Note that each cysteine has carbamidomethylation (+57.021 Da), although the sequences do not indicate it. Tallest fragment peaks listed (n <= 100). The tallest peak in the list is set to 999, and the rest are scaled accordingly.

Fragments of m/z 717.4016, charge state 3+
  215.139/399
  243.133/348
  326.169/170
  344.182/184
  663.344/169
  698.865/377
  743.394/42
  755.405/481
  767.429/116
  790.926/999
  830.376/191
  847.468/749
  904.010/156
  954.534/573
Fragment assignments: y(12)^2+ (663.344); y(13)^2+ +A (698.865); y(14)^2+ +L (755.405); y(15)^2+ +A (790.926); y(16)^2+ +L (847.468); y(17)^2+ +L (904.010); y(18)^2+ +T (954.534); b(2) +LE (243.133); b(3) +T (344.182); b(3)-18 (326.169); a(2) (215.139)
Peptide call: LETLLALAAENRVPVGQAER
ID confidence: highly likely
Mods: none
Theoretical neutral mass: 2149.1855 Da
Precursor mass error: -1.2 ppm
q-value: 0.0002
Protein match: 23S rRNA (guanosine-2'-O-)-methyltransferase RlmB (rlmB, Q88DE7)
Precursor neutral mass: 2149.183 Da
Order not fixed by the main ion series: L1-E2, A9-R20

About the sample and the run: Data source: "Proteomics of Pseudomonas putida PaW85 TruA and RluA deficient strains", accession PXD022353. The analysed material came from Pseudomonas putida KT2440. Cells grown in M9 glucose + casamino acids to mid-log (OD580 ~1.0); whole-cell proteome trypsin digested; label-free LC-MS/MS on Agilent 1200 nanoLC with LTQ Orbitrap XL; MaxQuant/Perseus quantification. The peptides result from digestion with trypsin. Acquisition instrument: LTQ Orbitrap XL.